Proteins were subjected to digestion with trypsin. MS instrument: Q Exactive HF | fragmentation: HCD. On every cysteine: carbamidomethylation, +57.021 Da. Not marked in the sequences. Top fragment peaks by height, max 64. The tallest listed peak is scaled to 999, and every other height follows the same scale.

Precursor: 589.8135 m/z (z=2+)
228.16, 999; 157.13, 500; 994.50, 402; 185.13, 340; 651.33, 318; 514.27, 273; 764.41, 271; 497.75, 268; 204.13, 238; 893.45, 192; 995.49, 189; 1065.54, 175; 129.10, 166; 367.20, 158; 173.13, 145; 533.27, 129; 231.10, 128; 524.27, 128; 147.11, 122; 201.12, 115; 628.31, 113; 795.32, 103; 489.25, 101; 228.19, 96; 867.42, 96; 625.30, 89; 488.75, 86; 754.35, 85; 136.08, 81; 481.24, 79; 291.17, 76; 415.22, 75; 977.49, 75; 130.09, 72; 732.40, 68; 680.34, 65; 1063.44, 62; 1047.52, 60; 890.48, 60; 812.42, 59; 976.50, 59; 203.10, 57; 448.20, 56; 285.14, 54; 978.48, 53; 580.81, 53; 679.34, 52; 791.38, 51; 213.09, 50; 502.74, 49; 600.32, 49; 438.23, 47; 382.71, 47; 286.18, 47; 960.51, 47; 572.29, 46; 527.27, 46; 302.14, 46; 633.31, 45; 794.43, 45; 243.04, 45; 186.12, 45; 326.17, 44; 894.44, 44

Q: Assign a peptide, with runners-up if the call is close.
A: LATEIHFYGK [very strong]

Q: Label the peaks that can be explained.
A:
y1: 147.11
y2: 204.13
y3: 367.20
y4: 514.27
y5: 651.33
y5++: 326.17
y6: 764.41
y6++: 382.71
y7: 893.45
y8: 994.50
y8++: 497.75
y9: 1065.54
y9++: 533.27
b2: 185.13
b3: 286.18
b4: 415.22
y1-H2O: 129.10
y1-NH3: 130.09
y2-H2O: 186.12
y7-H2O++: 438.23
y8-H2O: 976.50
y8-H2O++: 488.75
y8-NH3++: 489.25
y9-H2O: 1047.52
y9-H2O++: 524.27
b7-H2O: 794.43
a2: 157.13
precursor-H2O++: 580.81
int TE-CO: 203.10
int TE-H2O: 213.09
int TE: 231.10
int HF: 285.14
int ATE: 302.14
int HFY: 448.20
int TEIH: 481.24
immonium Y: 136.08

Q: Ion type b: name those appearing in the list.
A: b2, b3 and b4.

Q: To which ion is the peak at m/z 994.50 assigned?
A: It is y8 at m/z 994.50: the last 8 residues (TEIHFYGK), charge 1+.